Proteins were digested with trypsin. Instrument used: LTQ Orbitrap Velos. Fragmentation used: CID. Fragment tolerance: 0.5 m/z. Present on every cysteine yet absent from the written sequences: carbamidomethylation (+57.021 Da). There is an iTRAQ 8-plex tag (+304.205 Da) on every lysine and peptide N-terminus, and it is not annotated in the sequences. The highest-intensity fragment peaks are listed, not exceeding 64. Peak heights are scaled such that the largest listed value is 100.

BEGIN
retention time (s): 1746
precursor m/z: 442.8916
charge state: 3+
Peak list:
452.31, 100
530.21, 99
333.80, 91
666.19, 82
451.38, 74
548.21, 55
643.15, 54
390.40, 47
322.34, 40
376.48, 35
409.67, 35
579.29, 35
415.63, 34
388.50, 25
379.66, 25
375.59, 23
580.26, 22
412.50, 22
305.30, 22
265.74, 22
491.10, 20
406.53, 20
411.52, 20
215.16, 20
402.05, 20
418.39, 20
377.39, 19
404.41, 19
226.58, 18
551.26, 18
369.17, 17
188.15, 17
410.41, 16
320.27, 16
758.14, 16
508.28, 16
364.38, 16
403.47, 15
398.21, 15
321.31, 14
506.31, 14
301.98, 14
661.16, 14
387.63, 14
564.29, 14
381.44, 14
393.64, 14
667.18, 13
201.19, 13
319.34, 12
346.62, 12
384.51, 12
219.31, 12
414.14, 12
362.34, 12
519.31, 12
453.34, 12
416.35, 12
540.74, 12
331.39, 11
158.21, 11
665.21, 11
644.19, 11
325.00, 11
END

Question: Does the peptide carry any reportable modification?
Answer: Yes, the peptide bears oxidation on M1.

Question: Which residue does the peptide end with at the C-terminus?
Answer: Arginine, written R.

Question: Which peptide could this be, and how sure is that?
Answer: M[Oxidation]VDLGSGDGR, probability 99%

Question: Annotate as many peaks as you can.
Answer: 452.31 (b1), 666.19 (b3), 548.21 (y6 or b8²⁺), 409.67 (b5-H2O²⁺), 491.10 (y5), 551.26 (b2), 661.16 (y7), 667.18 (b3 isotope), 453.34 (b1 isotope), 331.39 (y7²⁺)

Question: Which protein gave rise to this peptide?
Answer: Adenine nucleotide translocase lysine methyltransferase (Antkmt, A6HD52, Rattus norvegicus), residues 88 to 97; number of other genes with the same peptide: 1.